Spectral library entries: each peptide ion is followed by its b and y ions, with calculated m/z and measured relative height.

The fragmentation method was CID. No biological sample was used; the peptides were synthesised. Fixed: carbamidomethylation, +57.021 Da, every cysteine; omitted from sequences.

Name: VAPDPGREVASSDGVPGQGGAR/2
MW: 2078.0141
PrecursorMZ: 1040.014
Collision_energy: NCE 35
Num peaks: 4
642.332 10 y7
798.422 180 y9
848.922 999 y18++
1281.607 100 b13

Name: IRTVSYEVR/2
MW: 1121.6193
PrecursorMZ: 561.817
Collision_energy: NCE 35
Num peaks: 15
175.119 80 y1
270.192 40 b2
274.187 689 y2
371.240 10 b3
403.230 10 y3
425.227 10 b7++
470.309 20 b4
505.275 40 y8++
566.293 10 y4
653.325 90 y5
720.404 70 b6
752.394 70 y6
849.446 999 b7
853.441 250 y7
948.515 120 b8

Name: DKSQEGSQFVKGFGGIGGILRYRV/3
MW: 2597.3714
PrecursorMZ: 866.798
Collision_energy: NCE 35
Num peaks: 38
323.146 10 b6++
331.161 10 b3
459.220 60 b4
467.285 10 y8++
523.827 10 y9++
552.338 20 y10++
553.759 30 b10++
580.849 50 y11++
588.262 30 b5
617.807 20 b11++
645.284 20 b6
654.383 40 y12++
682.893 190 y13++
706.436 10 y5
719.852 20 b13++
732.316 30 b7
746.941 140 y14++
748.362 20 b14++
776.873 50 b15++
796.475 130 y15++
819.520 30 y6
870.009 20 y16++
934.039 140 y17++
946.979 20 b19++
977.555 160 y18++
1003.521 10 b20++
1006.065 939 y19++
1007.443 110 b9
1046.647 30 y9
1070.587 569 y20++
1081.571 20 b21++
1103.668 10 y10
1106.511 30 b10
1134.616 450 y21++
1160.690 60 y11
1163.103 10 b22++
1178.132 999 y22++
1234.606 30 b11

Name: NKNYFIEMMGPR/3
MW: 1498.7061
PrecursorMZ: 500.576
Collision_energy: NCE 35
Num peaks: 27
175.119 30 y1
230.620 30 y4++
243.145 30 b2
272.172 90 y2
296.141 100 y5++
329.193 809 y3
334.164 60 b5++
360.662 100 y6++
390.706 180 b6++
417.204 90 y7++
455.227 340 b7++
460.234 370 y4
490.738 50 y8++
520.747 450 b8++
572.270 110 y9++
586.267 999 b9++
591.274 230 y5
614.778 160 b10++
629.291 50 y10++
663.305 30 b11++
667.320 190 b5
693.339 30 y11++
720.317 240 y6
780.404 110 b6
833.401 60 y7
909.446 90 b7
1040.487 60 b8

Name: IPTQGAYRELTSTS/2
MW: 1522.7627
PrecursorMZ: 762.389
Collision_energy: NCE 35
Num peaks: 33
294.130 31 y3
312.192 31 b3
395.177 51 y4
397.206 20 y7++
440.250 41 b4
444.240 10 b8++
497.272 31 b5
508.261 20 y5
508.762 112 b9++
514.256 41 y9++
542.767 20 y10++
565.304 153 b10++
568.309 71 b6
606.796 255 y11++
615.828 296 b11++
637.304 51 y6
657.320 71 y12++
659.344 163 b12++
705.847 999 y13++
709.867 245 b13++
731.372 143 b7
793.405 184 y7
887.473 92 b8
956.468 184 y8
1016.516 173 b9
1027.505 122 y9
1084.527 377 y10
1129.600 418 b10
1212.585 163 y11
1230.648 214 b11
1313.633 224 y12
1317.680 82 b12
1410.686 31 y13

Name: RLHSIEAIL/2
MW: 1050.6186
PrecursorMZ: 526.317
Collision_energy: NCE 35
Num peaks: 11
245.186 30 y2
368.709 60 b6++
404.227 999 b7++
407.251 20 b3
445.266 10 y4
460.769 859 b8++
494.283 10 b4
607.367 40 b5
736.410 30 b6
807.447 280 b7
920.531 30 b8

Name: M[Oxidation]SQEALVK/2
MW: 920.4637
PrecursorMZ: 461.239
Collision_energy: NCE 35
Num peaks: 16
147.113 500 y1
215.655 55 y4++
235.075 389 b2
246.181 444 y2
344.205 55 y6++
359.265 278 y3
363.133 278 b3
387.721 111 y7++
430.302 389 y4
492.176 222 b4
559.345 666 y5
563.213 111 b5
676.297 333 b6
687.404 999 y6
774.436 444 y7
775.365 888 b7

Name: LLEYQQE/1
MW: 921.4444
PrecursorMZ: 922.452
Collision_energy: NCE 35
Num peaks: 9
276.119 40 y2
356.218 60 b3
404.178 110 y3
519.281 120 b4
567.241 280 y4
647.340 679 b5
696.284 190 y5
775.398 999 b6
809.368 30 y6

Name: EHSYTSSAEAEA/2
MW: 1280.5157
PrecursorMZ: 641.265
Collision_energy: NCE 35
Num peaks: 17
219.098 30 y2
290.135 40 y3
419.177 30 y4
490.214 30 y5
496.701 60 b9++
517.204 20 b4
532.220 270 b10++
577.246 30 y6
596.741 999 b11++
618.252 60 b5
664.278 20 y7
705.284 40 b6
765.326 10 y8
792.316 30 b7
863.353 80 b8
992.396 220 b9
1063.433 220 b10